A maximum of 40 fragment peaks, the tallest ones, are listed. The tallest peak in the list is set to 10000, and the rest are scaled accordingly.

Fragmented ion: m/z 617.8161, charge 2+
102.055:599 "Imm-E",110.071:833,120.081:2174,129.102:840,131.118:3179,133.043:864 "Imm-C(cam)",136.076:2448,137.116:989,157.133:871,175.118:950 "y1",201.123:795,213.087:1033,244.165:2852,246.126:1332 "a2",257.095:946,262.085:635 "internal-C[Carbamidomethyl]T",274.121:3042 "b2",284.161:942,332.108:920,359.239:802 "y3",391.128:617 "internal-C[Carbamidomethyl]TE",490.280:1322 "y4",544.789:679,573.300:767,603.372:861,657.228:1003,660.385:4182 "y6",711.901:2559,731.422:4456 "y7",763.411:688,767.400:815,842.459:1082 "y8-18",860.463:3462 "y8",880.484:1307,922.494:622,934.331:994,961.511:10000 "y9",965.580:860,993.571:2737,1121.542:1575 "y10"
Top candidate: IC[Carbamidomethyl]TEAGLMALR (confidence 99%)
Modified residues: carbamidomethylation on C2
Formula: C51H91N15O16S2
Monoisotopic mass: 1233.6210 Da
Mass error: -2.7 ppm
Matched intensity: 52%
Source protein: 26S proteasome regulatory subunit 4 (PSMC1, P62191)
Taxon: Homo sapiens
Stretches of unproven order: G6-L7, A9-L10

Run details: Origin (species): Homo sapiens. Sample details: extract: whole proteome; method: triplex SILAC (light/medium/heavy), basic reversed-phase fractionation, Q Exactive; silac mix: light lenalidomide 1 uM, medium lenalidomide 10 uM, heavy DMSO; fraction: 08. Acquired with HCD fragmentation.